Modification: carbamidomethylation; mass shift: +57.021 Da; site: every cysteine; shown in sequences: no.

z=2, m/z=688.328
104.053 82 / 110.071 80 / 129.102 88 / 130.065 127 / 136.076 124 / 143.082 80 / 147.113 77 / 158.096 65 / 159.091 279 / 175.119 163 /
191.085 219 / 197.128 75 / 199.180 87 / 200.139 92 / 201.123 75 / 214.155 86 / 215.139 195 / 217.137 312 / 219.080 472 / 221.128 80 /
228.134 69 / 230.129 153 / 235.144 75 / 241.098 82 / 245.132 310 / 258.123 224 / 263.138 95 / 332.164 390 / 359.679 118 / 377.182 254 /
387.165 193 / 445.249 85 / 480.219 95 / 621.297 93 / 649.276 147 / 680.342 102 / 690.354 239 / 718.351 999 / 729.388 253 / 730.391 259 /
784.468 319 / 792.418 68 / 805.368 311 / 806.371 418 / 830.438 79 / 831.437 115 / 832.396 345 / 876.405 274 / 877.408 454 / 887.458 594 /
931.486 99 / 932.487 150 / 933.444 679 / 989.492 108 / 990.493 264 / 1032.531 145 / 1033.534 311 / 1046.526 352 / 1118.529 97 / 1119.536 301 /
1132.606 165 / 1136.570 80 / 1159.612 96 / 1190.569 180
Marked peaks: y1 +R = 175.119 | y5 = 649.276 | y7 +GV = 805.368 | y8 +A = 876.405 | y9 +L = 989.492 | y10 +E = 1118.529 | b2 +WA = 258.123 | b3 +E = 387.165 | a2 = 230.129 | immonium W = 159.091
Possible identities:
* WAELAGVSEEER (strong)
Calculated mass: 1374.6416 Da
Matched intensity: 15%
Bonds covered: 6 of 11
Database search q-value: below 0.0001
Measured neutral mass: 1374.641 Da
Order not fixed by the main ion series: W1-A2, G6-V7, S8-E11
Apparently also in the isolation window: MLVTTTPTIEGGR (2+, m/z 688.36): b2 = 245.132 | b4 = 445.249 | y7 = 729.388 | y8 = 830.438 | y9 = 931.486 | y10 = 1032.531

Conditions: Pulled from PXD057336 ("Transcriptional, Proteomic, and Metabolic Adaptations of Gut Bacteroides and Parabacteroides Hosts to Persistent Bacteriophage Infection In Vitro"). enzyme=trypsin. Instrument = Orbitrap Exploris 480; fragmentation = HCD.